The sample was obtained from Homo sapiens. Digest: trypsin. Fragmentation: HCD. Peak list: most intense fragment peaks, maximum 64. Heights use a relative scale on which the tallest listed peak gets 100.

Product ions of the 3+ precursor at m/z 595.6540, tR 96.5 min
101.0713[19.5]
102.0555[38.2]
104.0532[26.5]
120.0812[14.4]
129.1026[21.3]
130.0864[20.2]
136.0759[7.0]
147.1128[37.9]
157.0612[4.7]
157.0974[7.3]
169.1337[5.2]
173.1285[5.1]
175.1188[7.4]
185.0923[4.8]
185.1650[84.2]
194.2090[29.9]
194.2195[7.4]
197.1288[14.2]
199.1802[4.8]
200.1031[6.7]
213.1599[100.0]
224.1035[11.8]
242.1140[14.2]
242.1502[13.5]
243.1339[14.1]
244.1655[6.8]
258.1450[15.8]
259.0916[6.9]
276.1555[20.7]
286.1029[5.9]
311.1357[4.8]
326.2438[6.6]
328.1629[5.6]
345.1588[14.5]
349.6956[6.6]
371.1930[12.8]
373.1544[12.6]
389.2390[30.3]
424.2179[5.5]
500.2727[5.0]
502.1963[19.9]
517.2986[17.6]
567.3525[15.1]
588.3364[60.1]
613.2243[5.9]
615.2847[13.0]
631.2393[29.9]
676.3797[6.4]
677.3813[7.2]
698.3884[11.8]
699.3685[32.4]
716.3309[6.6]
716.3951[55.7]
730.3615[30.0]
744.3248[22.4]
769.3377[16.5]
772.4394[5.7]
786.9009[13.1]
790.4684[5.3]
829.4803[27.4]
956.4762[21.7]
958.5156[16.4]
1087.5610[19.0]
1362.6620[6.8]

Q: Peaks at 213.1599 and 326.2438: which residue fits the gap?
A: The difference is 113.0839, which corresponds to leucine or isoleucine (L/I), residue mass 113.0841.

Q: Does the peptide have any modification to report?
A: The answer is no.

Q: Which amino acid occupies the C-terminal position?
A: Lysine, i.e. K.

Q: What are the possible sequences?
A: LVLPSGMEELQAQLEK
Certainty: very high

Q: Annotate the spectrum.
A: imm(Q) = 101.0713; imm(E) = 102.0555; imm(M) = 104.0532; y1-H2O = 129.1026; y1-NH3 = 130.0864; y1 = 147.1128; int. PS-CO = 157.0974; int. PS = 185.0923; a2 = 185.1650; int. QA = 200.1031; b2 = 213.1599; int. PSG-H2O = 224.1035; int. PSG = 242.1140; int. LQ = 242.1502; int. EL = 243.1339; y2-H2O = 258.1450; int. EE = 259.0916; y2 = 276.1555; b3 = 326.2438; int. QAQ = 328.1629; y6-H2O²⁺ = 349.6956; int. ELQ = 371.1930; int. PSGM = 373.1544; y3 = 389.2390; y4-NH3 = 500.2727; int. PSGME = 502.1963; y4 = 517.2986; b6 = 567.3525; y5 = 588.3364; int. PSGMEE = 631.2393; b7 = 698.3884; y6-NH3 = 699.3685; y6 = 716.3951; y13²⁺ = 730.3615; y14²⁺ = 786.9009; y7 = 829.4803; b9 = 956.4762; y8 = 958.5156; y9 = 1087.5610; y12 = 1362.6620

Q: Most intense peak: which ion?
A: The ion at m/z 213.1599 is b2, corresponding to the first 2 residues (LV), charge 1+.

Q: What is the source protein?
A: Polyunsaturated fatty acid lipoxygenase ALOX12 (ALOX12, P18054), residues 251 to 266.

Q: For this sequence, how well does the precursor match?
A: By calculation the m/z is 595.6536, which means an error of +0.7 ppm.

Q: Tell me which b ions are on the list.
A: b2, b3, b6, b7 and b9.